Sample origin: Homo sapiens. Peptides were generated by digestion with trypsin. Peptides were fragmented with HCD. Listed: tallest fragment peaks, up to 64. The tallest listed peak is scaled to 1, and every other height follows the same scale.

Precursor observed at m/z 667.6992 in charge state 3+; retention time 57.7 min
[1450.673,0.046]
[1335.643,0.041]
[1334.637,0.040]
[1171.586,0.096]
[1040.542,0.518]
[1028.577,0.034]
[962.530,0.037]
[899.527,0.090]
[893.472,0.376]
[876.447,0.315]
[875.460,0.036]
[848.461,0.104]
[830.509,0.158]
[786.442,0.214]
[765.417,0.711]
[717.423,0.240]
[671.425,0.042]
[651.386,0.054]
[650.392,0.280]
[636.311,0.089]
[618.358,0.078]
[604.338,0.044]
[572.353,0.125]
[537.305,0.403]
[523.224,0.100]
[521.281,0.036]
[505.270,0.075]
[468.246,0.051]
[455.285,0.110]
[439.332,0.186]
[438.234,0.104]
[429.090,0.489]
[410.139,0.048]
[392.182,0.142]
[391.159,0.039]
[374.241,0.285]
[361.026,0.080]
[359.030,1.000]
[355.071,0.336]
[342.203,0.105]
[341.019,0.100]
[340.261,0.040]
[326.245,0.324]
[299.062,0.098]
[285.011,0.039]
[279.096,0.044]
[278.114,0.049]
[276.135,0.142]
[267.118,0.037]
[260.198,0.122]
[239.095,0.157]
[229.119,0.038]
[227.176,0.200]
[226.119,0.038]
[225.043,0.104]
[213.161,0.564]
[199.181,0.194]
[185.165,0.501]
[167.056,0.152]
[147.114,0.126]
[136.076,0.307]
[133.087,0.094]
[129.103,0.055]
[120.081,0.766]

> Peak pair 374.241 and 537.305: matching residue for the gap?
With a residue mass of 163.063, tyrosine (Y) matches the gap of 163.064.

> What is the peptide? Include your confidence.
IVILLDYMFQDLYNLK
Reliability: 99%
Close rivals: nothing close

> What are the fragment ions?
* 147.11 = y1
* 260.20 = y2
* 374.24 = y3
* 537.31 = y4
* 650.39 = y5
* 765.42 = y6
* 893.47 = y7
* 1040.54 = y8
* 1171.59 = y9
* 213.16 = b2
* 326.25 = b3
* 439.33 = b4
* 830.51 = b7
* 129.10 = y1-H2O
* 875.46 = y7-H2O
* 876.45 = y7-NH3
* 438.23 = y7-H2O++
* 185.17 = a2
* 199.18 = internal IL-CO
* 227.18 = internal IL
* 229.12 = internal LD
* 276.14 = internal FQ
* 278.11 = internal YN
* 279.10 = internal DY
* 340.26 = internal ILL
* 342.20 = internal LLD
* 391.16 = internal FQD
* 392.18 = internal LDY
* 410.14 = internal DYM
* 455.29 = internal ILLD
* 505.27 = internal LLDY
* 523.22 = internal LDYM
* 120.08 = immonium F
* 136.08 = immonium Y

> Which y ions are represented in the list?
y1, y2, y3, y4, y5, y6, y7, y8 and y9.

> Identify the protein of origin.
Leucine-rich repeat and immunoglobulin-like domain-containing nogo receptor-interacting protein 1 (LINGO1, Q96FE5), residues 155 to 170.

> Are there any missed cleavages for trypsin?
Count: 0.